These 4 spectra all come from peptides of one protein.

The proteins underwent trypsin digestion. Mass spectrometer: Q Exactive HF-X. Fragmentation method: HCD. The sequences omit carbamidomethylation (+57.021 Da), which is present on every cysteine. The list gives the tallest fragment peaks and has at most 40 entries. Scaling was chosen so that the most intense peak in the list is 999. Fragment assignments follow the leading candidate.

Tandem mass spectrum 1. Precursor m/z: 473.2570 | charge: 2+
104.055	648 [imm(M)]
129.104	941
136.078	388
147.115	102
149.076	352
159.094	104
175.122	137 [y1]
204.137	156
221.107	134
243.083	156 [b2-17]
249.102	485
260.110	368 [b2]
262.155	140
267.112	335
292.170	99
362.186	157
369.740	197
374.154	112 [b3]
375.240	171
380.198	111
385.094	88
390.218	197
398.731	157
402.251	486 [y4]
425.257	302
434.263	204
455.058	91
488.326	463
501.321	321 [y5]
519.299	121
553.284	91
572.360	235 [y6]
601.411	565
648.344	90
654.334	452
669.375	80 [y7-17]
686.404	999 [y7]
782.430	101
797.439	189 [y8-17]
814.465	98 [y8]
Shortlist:
  MQNAVGLGR, 99%

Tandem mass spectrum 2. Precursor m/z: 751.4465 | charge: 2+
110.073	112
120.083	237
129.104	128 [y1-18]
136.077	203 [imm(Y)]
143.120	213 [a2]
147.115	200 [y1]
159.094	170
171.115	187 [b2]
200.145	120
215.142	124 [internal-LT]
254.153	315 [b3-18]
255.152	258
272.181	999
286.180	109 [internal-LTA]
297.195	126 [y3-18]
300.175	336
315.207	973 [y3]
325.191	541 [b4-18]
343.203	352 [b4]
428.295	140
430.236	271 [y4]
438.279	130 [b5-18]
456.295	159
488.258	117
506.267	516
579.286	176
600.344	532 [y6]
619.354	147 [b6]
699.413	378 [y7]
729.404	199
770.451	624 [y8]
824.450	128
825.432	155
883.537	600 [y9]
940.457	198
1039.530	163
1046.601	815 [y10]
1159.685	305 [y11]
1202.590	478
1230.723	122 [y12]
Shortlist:
  GLTALYLAVGLDPAK, 99%
Likely also present: WIYVDFVSVDMK (2+), giving b2 300.175, y5 579.286, y7 825.432, y8 940.457, y9 1039.530, y10 1202.590

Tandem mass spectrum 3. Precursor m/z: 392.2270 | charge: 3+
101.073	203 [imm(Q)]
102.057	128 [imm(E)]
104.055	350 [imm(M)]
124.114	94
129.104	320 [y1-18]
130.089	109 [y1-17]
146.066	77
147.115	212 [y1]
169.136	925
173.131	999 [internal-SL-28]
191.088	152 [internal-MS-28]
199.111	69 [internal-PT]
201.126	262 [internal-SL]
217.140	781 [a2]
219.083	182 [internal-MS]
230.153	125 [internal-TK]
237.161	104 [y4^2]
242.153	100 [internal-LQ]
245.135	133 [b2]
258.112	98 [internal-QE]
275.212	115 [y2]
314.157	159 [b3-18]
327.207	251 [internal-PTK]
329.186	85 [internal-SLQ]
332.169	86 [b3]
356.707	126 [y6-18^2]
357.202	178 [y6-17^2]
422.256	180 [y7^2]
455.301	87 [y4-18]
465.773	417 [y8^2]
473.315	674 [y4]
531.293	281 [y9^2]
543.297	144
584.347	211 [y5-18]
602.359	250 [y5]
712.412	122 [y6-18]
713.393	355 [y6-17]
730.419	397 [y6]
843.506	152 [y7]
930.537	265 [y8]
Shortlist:
  IMSLQEPTKK, 99%

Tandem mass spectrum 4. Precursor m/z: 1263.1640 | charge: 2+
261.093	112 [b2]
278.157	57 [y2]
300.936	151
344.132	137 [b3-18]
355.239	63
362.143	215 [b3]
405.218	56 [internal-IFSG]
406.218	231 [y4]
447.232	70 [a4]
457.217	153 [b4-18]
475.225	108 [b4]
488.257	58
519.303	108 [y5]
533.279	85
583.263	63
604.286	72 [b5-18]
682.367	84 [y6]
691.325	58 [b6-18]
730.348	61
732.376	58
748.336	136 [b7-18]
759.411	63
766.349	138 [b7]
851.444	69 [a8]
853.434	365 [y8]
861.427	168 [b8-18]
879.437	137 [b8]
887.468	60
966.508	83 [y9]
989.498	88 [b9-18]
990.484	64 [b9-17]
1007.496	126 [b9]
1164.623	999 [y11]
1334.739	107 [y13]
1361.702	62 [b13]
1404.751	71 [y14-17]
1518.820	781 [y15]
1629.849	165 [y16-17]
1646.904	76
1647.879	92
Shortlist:
  METIFSGIQPSGIPTIGNYIGAMK, 99%

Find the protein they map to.
Tryptophan--tRNA ligase (trpS, A0AAW9K864, Carnobacterium maltaromaticum).

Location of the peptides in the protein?
METIFSGIQPSGIPTIGNYIGAMK (1-24), GLTALYLAVGLDPAK (60-74), IMSLQEPTKK (188-197), MQNAVGLGR (323-331).

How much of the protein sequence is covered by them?
The sequence coverage is 58 of 333 residues, equal to 17%.